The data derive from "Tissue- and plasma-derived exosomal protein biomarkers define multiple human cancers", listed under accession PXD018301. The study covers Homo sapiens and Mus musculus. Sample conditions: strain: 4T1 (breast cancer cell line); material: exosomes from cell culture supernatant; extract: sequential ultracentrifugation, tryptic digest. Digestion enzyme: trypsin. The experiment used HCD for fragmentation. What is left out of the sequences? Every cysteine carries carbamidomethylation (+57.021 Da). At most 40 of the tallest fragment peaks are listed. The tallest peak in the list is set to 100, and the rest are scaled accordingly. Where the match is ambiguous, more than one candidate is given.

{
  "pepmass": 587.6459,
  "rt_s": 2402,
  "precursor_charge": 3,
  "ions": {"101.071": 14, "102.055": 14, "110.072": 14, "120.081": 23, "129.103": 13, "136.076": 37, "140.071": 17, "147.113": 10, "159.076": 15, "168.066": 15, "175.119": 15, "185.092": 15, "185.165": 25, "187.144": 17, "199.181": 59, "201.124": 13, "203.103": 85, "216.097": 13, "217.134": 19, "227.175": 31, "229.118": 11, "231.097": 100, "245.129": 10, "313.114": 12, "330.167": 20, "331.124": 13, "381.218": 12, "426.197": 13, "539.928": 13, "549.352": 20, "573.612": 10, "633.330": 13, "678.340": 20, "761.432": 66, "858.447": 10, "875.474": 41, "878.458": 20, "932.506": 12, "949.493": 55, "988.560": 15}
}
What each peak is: y1 +K 147.11 | y4 +FVR 549.35 | y6 +PD 761.43 | y6^2 381.22 | y7 +N 875.47 | y8 +L 988.56 | b2 +TE 231.10 | b3 +V 330.17 | y1-18 129.10 | y7-17 858.45 | a2 203.10 | EV-28 internal 201.12 | NT internal 216.10 | EV internal 229.12 | DNT-18 internal 313.11 | DNT internal 331.12 | immonium E 102.06 | immonium F 120.08
Putative peptide: TEVIDNTLNPDFVRK
Probability correct: 99%
Monoisotopic mass: 1759.9105 Da; Error: +3.1 ppm; Intensity explained: 52%; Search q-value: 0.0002; Observed mass: 1759.916 Da; Order not fixed by the main ion series: T1-E2, I4-T7, P10-D11, F12-R14